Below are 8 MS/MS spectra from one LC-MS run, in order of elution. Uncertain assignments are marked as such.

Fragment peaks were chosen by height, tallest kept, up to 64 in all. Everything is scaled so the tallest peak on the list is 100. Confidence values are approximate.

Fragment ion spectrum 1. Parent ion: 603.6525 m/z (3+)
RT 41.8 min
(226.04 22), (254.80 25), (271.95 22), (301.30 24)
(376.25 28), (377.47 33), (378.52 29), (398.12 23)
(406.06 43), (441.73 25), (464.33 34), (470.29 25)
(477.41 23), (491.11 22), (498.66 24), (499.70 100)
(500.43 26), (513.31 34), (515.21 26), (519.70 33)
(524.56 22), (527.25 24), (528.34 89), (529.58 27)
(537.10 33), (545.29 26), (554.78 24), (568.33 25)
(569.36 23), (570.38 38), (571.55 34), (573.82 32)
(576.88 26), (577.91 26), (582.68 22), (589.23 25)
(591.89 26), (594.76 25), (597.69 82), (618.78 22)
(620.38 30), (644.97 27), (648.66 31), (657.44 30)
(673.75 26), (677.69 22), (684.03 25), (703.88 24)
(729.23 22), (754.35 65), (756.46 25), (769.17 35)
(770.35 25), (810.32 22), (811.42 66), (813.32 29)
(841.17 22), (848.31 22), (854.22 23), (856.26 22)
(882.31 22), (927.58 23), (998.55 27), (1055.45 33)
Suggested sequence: [+229.1629]-GEIGAVGNAGP[+15.9949]AGP[+15.9949]AGPR
How sure: tentative
Alternative assignments: [+229.1629]-GEIGAVGNAGP[+15.9949]AGPAGP[+15.9949]R [speculative]
The doubt is over which residue is modified.
Observed mass: 1807.936 Da
Fragment assignments (best match): 406.06 y9++; 441.73 y10++; 498.66 y11++; 499.70 b9++; 513.31 y5; 527.25 y12++; 528.34 b10++; 568.33 b4-H2O or y13-NH3++; 570.38 y6; 576.88 y13++; 597.69 p-H2O+++; 620.38 b12++; 648.66 b13++; 657.44 b5; 754.35 y8; 756.46 b6; 769.17 b16++; 811.42 y9; 813.32 b7; 882.31 y10; 927.58 b8; 998.55 b9; 1055.45 b10

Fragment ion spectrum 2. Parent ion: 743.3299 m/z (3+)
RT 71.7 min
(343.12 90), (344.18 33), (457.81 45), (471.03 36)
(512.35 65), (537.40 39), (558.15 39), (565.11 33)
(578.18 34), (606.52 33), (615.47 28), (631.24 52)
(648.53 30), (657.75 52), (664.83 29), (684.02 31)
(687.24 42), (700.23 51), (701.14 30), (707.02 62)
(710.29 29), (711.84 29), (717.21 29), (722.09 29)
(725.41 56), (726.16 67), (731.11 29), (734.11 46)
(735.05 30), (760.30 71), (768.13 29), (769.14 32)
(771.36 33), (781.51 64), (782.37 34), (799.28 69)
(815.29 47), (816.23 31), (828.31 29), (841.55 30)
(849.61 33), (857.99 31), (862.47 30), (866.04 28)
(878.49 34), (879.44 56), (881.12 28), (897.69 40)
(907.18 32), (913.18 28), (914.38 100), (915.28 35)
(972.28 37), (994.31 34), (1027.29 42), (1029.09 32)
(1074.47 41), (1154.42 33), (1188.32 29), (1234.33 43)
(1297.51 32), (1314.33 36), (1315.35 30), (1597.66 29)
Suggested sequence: [+229.1629]-N[+0.9840]NVEQVC[+57.0215]C[+57.0215]SFEC[+57.0215]QPAR
How sure: fair
Alternative assignments: [+229.1629]-NN[+0.9840]VEQVC[+57.0215]C[+57.0215]SFEC[+57.0215]QPAR [speculative]
The doubt is over which residue is modified.
Taxon: Homo sapiens | Observed mass: 2226.968 Da
Fragment assignments (best match): 343.12 y3; 471.03 y4; 558.15 b3; 578.18 y9++; 631.24 y5; 657.75 y10++; 687.24 b4; 707.02 y11++; 760.30 y6; 771.36 y12++; 799.28 b11++; 815.29 b5; 816.23 b5 isotope; 879.44 b12++; 907.18 y7; 914.38 b6; 915.28 b6 isotope; 994.31 y8; 1027.29 b15++; 1074.47 b7; 1154.42 y9; 1314.33 y10; 1315.35 y10 isotope; 1597.66 b11

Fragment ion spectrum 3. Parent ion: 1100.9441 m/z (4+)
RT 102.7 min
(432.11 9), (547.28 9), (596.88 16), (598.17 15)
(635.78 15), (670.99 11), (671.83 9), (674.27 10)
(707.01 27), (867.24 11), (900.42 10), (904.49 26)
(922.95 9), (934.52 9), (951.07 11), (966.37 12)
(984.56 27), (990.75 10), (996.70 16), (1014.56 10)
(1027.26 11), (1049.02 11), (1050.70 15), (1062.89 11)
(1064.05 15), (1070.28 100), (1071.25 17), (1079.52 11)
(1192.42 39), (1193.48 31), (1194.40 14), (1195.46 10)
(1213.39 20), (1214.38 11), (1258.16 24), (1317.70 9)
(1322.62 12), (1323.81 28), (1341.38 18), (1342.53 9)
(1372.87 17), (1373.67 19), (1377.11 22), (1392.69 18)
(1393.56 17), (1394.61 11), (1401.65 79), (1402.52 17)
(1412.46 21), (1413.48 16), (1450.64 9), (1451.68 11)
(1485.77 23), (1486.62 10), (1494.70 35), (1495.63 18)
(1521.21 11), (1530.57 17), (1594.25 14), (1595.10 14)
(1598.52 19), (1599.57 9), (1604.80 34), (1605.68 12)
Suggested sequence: [+229.1629]-MDAC[+57.0215]C[+57.0215]C[+57.0215]SVGAAWGTEEC[+57.0215]EEC[+57.0215]PM[+15.9949]RNTPEYEELC[+57.0215]PR selected as M+1
How sure: fair
Alternative assignments: [+229.1629]-MDAC[+57.0215]C[+57.0215]C[+57.0215]SVGAAWGTEEC[+57.0215]EEC[+57.0215]P[+15.9949]MRNTPEYEELC[+57.0215]PR selected as M+1 [speculative]
The doubt is over which residue is modified.
Taxon: Homo sapiens | Observed mass: 4399.747 Da (M+1 peak)
Fragment assignments (best match): 432.11 y3; 547.28 b3; 596.88 y9++; 674.27 y5; 867.24 b5; 904.49 y14++; 966.37 y7; 984.56 y15++; 1027.26 b6; 1049.02 y16++; 1192.42 y9; 1213.39 b8; 1214.38 b8 isotope; 1258.16 y19++; 1322.62 y20++; 1341.38 b10; 1342.53 b10 isotope; 1372.87 y21++; 1401.65 y22++; 1412.46 b11; 1413.48 b11 isotope; 1494.70 y23++; 1594.25 y26++; 1598.52 b12; 1599.57 b12 isotope; 1604.80 b25++

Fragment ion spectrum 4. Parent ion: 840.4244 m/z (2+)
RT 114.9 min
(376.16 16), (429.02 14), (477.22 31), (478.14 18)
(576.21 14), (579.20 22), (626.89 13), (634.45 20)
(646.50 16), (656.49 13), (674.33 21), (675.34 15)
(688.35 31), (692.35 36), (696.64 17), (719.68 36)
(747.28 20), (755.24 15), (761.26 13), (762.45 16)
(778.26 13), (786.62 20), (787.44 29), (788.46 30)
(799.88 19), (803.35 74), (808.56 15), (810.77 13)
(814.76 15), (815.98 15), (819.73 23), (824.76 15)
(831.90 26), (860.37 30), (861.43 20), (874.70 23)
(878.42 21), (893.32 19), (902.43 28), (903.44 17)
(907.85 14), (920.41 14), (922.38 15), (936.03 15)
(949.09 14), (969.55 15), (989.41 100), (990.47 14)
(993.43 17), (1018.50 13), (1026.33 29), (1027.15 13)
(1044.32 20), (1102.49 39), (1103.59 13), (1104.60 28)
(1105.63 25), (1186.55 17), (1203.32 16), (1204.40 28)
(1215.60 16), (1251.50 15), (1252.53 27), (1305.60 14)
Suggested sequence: ELWFSDDPNVTK[+229.1629]
How sure: firm
Error: -3.7 ppm | Bond coverage: 7 of 11 | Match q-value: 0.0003 | Taxon: Homo sapiens | Observed mass: 1678.834 Da
Fragment assignments: 376.16 y1; 429.02 b3; 477.22 y2; 576.21 b4 or y3; 719.68 y10++; 778.26 b6; 787.44 y5; 893.32 b7; 902.43 y6; 903.44 y6 isotope; 1104.60 y8; 1105.63 y8 isotope; 1186.55 b10-NH3; 1203.32 b10; 1251.50 y9

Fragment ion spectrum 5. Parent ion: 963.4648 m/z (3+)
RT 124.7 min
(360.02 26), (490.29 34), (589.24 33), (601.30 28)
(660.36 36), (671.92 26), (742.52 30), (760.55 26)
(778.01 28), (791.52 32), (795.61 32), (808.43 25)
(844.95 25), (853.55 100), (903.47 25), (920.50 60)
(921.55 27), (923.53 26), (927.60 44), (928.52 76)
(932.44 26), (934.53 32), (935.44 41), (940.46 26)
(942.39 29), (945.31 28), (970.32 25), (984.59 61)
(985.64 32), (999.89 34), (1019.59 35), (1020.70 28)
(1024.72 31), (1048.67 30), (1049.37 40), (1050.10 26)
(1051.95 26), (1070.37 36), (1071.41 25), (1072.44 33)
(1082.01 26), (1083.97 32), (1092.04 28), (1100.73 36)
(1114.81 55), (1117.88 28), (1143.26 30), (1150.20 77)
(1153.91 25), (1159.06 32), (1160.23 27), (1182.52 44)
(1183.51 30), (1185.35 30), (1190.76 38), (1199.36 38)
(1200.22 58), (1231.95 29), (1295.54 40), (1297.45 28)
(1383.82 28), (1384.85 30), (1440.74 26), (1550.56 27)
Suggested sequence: [+229.1629]-LRGDDEEGEC[+57.0215]SIDYVEMAVNK[+229.1629] selected as M+1
How sure: good
Bond coverage: 8 of 20 | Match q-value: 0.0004 | Taxon: Homo sapiens | Observed mass: 2887.373 Da (M+1 peak)
Fragment assignments: 490.29 y2; 589.24 y3; 660.36 y4; 791.52 y5; 853.55 b13++; 903.47 y6-NH3; 920.50 y6; 921.55 y6 isotope; 984.59 b15++; 1019.59 y7; 1020.70 y7 isotope; 1049.37 b16++; 1051.95 y16++; 1114.81 b17++; 1150.20 b18++; 1182.52 y8; 1183.51 y8 isotope; 1199.36 b19++

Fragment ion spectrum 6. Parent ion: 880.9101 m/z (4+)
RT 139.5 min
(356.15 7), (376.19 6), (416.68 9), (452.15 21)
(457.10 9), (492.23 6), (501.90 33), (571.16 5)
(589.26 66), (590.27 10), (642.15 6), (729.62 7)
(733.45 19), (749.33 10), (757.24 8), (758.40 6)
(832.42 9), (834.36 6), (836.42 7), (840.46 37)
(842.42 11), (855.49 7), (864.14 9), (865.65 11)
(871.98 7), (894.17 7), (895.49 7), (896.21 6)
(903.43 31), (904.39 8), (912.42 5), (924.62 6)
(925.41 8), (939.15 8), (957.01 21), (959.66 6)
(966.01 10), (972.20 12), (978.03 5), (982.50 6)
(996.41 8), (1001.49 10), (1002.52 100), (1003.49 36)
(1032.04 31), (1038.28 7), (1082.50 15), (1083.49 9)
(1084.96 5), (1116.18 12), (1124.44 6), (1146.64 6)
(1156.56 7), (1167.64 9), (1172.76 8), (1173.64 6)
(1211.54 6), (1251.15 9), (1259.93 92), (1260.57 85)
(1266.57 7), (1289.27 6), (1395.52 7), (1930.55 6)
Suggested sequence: [+229.1629]-GISMDVAVPEETGQDPALEVEQC[+57.0215]SC[+57.0215]PPGYR
How sure: firm
Error: -1.3 ppm | Bond coverage: 15 of 29 | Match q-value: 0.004 | Taxon: Homo sapiens | Observed mass: 3519.611 Da
Fragment assignments: 416.68 b6++; 452.15 b7++; 492.23 y4; 501.90 b8++; 589.26 y5; 590.27 y5 isotope; 733.45 b5; 749.33 y6; 832.42 b6; 836.42 y7; 903.43 b7; 904.39 b7 isotope; 939.15 y16++; 996.41 y8; 1002.52 b8; 1032.04 y18++; 1082.50 y19++; 1084.96 b19++; 1124.44 y9; 1211.54 y21++; 1251.15 y22-H2O++; 1259.93 y22++

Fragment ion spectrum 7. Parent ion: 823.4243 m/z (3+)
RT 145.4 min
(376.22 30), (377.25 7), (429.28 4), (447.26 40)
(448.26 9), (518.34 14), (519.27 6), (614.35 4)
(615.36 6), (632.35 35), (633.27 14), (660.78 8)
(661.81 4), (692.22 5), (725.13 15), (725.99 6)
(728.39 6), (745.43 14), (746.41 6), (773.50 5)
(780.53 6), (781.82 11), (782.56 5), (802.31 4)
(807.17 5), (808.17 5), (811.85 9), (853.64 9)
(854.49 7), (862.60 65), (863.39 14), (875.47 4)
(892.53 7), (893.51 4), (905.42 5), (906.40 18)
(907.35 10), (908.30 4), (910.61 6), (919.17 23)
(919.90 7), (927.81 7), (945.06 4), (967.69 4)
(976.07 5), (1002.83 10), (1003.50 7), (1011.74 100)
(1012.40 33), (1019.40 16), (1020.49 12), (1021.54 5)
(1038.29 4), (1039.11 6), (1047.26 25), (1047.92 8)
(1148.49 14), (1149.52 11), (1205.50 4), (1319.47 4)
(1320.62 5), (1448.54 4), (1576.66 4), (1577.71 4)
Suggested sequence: [+229.1629]-TDALDQFERSPSC[+57.0215]TPASK[+229.1629]
How sure: firm
Error: +3.7 ppm | Bond coverage: 6 of 17 | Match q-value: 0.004 | Taxon: Homo sapiens | Observed mass: 2467.251 Da
Fragment assignments: 376.22 y1; 377.25 y1 isotope; 614.35 y4-NH3; 660.78 y10++; 725.13 y11++; 745.43 b5 or b11++; 853.64 y13-H2O++; 862.60 y13++; 875.47 y6-NH3; 892.53 y6; 893.51 y6 isotope; 1011.74 y16++; 1047.26 b17++; 1319.47 y10; 1448.54 y11; 1576.66 b12

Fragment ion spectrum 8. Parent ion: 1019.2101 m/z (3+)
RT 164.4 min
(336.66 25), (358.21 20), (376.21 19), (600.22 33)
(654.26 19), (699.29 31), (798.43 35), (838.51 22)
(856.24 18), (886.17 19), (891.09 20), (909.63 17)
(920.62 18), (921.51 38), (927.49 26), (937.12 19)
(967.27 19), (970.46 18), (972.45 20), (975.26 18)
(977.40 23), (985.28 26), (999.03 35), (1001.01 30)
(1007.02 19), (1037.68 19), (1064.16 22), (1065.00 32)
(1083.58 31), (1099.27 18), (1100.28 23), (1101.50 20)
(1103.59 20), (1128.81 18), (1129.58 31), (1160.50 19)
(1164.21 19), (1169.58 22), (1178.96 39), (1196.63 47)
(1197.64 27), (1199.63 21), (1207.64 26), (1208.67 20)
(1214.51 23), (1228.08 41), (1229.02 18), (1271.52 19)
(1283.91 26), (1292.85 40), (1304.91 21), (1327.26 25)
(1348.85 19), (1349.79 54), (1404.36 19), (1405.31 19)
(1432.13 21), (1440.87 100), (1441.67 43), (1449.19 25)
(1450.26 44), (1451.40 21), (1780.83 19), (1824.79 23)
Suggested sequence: [+229.1629]-QLEVVESSIPSVGLVEENEDRLIDR selected as M+1
How sure: fair
Alternative assignments: [+229.1629]-QLEVVESSIPSVGLVEEN[+0.9840]EDRLIDR [speculative]
Deamidation and a 13C precursor both add about 1 Da.
Taxon: Homo sapiens | Observed mass: 3054.608 Da (M+1 peak)
Fragment assignments (best match): 336.66 y5++; 358.21 b1; 600.22 b3; 654.26 y5-H2O; 699.29 b4; 798.43 b5; 927.49 b6; 977.40 y17++; 1065.00 y19++; 1083.58 b8-H2O; 1128.81 y20++; 1169.58 y21-H2O++; 1178.96 y21++; 1196.63 b9-H2O; 1197.64 b9-H2O isotope; 1214.51 b9; 1228.08 y22++; 1271.52 y10-NH3; 1292.85 y23++; 1440.87 b24++

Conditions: Sample source (organism): Homo sapiens. Digested with trypsin. Spectra were acquired by CID fragmentation; the instrument was Orbitrap Fusion. The fragment scans are low resolution (about ±0.5 m/z).